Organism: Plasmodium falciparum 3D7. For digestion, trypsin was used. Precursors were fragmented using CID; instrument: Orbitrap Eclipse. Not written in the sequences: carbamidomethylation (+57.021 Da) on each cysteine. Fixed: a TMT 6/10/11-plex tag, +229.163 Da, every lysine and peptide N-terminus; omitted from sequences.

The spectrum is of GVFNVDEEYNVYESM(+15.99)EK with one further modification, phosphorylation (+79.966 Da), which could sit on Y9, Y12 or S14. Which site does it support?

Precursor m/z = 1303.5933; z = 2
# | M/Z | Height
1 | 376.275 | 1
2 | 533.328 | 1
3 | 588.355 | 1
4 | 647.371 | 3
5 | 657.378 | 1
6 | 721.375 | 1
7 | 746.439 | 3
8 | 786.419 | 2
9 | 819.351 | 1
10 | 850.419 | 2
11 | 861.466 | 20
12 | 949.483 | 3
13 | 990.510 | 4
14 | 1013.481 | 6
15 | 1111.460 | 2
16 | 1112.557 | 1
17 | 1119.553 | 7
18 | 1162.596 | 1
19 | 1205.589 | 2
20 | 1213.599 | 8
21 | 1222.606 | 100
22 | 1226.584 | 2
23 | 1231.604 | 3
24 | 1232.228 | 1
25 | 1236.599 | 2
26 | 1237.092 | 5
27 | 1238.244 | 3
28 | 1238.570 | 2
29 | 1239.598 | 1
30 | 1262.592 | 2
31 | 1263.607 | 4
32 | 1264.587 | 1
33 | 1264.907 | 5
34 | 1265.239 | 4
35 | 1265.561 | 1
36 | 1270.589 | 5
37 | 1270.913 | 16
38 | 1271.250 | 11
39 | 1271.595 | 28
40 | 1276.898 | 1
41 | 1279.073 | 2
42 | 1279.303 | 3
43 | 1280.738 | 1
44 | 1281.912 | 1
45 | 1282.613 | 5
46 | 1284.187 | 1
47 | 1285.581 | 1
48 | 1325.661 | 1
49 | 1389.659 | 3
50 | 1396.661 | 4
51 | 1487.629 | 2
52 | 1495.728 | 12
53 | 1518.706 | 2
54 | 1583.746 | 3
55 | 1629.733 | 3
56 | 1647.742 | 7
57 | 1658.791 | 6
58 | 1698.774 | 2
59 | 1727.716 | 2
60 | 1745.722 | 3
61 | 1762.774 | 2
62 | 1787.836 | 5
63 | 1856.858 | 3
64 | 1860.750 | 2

Take y4 at 819.351, b12 at 1658.791 and b13 at 1787.836: this evidence fits S14 and not Y12. The ion evidence from b11 at 1495.728, b12 at 1658.791 and b13 at 1787.836 matches a modified S14 and not a modification on Y9. GVFNVDEEYNVYES(+79.97)M(+15.99)EK, with S14 as the site.

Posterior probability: 99%
Matched peaks: y1 = 376.275, b3 = 533.328, y3-CH4SO = 588.355, b4 = 647.371, y4-H3PO4 = 721.375, b5 = 746.439, y4 = 819.351, y5-H3PO4 = 850.419, b6 = 861.466, b7 = 990.510, y6-H3PO4 = 1013.481, y6 = 1111.460, y7-H3PO4 = 1112.557, b8 = 1119.553, y8-H3PO4 = 1226.584, precursor-CH4SO++ = 1271.595, b9 = 1282.613, y9-H3PO4 = 1389.659, b10 = 1396.661, y9 = 1487.629, b11 = 1495.728, y10-H3PO4 = 1518.706, y11-H3PO4 = 1647.742, b12 = 1658.791, y11-H2O = 1727.716, y11 = 1745.722, y12-H3PO4 = 1762.774, b13 = 1787.836, b14-H3PO4 = 1856.858, y12 = 1860.750